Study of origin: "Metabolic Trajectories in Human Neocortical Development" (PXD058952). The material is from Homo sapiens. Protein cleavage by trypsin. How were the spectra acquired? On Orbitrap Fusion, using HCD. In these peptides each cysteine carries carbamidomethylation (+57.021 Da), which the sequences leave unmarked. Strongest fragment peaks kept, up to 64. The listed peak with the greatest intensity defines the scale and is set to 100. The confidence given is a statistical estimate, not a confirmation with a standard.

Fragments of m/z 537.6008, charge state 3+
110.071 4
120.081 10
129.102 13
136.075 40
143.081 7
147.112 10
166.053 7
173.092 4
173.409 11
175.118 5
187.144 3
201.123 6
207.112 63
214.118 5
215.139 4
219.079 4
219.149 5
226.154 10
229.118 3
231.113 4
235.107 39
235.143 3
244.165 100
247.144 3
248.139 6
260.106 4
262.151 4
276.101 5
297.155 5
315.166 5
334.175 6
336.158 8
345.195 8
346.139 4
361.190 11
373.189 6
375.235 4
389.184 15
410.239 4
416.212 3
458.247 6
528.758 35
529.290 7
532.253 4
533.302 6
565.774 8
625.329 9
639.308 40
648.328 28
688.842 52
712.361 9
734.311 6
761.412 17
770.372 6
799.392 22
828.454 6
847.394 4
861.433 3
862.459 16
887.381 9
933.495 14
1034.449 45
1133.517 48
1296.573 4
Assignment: AYVFERDQSVGDPK [99%]
Formula: C71H107N19O24
Calculated mass: 1609.7736 Da
Precursor error: +4.3 ppm
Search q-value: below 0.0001
From protein: Lysosome membrane protein 2 (SCARB2, Q14108)
Taxon: Homo sapiens
Measured neutral mass: 1609.781 Da
Marked peaks: 147.11 -> y1+, 244.17 -> y2+, 416.21 -> y4+, 565.77 -> y10++, 639.31 -> y11++, 688.84 -> y12++, 770.37 -> y13++, 235.11 -> b2+, 334.18 -> b3+, 129.10 -> y1-H2O+, 226.15 -> y2-H2O+, 712.36 -> y7-H2O+, 207.11 -> a2+, 219.15 -> int. VF-CO, 247.14 -> int. VF, 297.16 -> int. QSV-H2O, 315.17 -> int. QSV, 120.08 -> immonium F, 136.08 -> immonium Y